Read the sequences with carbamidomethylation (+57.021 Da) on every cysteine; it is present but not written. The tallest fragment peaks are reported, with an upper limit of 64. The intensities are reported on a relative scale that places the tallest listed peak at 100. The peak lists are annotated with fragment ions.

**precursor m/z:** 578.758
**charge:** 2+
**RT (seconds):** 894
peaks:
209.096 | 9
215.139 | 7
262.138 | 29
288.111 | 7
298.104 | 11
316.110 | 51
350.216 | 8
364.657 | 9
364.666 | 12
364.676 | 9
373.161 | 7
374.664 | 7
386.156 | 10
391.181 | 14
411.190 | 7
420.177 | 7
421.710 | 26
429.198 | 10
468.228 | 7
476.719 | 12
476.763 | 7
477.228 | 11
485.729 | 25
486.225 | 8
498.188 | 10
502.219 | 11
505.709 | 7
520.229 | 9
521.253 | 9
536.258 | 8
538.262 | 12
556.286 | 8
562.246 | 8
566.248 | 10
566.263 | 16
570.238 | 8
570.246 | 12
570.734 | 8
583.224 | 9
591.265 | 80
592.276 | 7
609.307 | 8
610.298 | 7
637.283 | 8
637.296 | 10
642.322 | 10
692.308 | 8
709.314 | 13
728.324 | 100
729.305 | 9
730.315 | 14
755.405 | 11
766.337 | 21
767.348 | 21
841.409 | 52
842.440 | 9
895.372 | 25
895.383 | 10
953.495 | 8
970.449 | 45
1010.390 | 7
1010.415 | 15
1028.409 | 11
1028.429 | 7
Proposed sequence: unassigned

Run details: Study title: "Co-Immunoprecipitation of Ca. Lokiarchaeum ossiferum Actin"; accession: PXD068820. Sampled organism(s): Candidatus Lokiarchaeum ossiferum. Sample conditions: material: formaldehyde-crosslinked cell lysate; treatment: IgG beads (control); extract: immunoprecipitation, on-bead digest. Protein cleavage by trypsin. Data acquired on timsTOF HT.